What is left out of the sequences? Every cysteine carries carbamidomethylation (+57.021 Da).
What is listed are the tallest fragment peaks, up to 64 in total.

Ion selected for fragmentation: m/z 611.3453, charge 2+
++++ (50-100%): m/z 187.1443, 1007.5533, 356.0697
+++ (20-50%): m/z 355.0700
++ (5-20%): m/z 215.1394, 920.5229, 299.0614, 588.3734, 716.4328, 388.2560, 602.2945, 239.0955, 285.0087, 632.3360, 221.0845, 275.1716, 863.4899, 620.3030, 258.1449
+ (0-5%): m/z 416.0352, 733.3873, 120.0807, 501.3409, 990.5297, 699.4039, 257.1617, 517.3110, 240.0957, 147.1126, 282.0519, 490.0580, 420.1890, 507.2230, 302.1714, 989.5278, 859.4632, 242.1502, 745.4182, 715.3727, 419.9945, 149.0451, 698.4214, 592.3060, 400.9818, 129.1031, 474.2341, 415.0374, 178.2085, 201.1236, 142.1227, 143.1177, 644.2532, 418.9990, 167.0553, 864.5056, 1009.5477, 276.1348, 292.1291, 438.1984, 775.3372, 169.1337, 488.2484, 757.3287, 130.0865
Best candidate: TISGFQSLIQK (prob. 0.99)
PTMs: none
Formula: C55H92N14O17
Theoretical neutral mass: 1220.6765 Da
Matched intensity: 60%
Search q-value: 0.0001
Measured neutral mass: 1220.676 Da
Assignments: imm F (120.0807); y(1)-H2O (129.1031); y(1)-NH3 (130.0865); y(1) (147.1126); a(2) (187.1443); int IS (201.1236); b(2) (215.1394); int IQ (242.1502); y(2)-H2O (257.1617); y(2)-NH3 (258.1449); y(2) (275.1716); int FQ (276.1348); int SGF (292.1291); b(3) (302.1714); y(3) (388.2560); int SGFQ (420.1890); b(5)-H2O (488.2484); y(4) (501.3409); y(5) (588.3734); y(6)-H2O (698.4214); y(6)-NH3 (699.4039); y(6) (716.4328); y(8) (920.5229); y(9)-NH3 (990.5297); y(9) (1007.5533)

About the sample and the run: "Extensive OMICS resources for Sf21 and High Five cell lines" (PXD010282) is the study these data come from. Organisms in this study: Spodoptera frugiperda and Trichoplusia ni. Sample conditions: strain: High Five; material: cells; extract: tryptic peptides, high pH reversed-phase prefractionated; method: MaxQuant Andromeda peak list, HCD FTMS. The digesting enzyme was trypsin. The peak lists were processed by MaxQuant, which moves fragments of known charge to their 1+ m/z.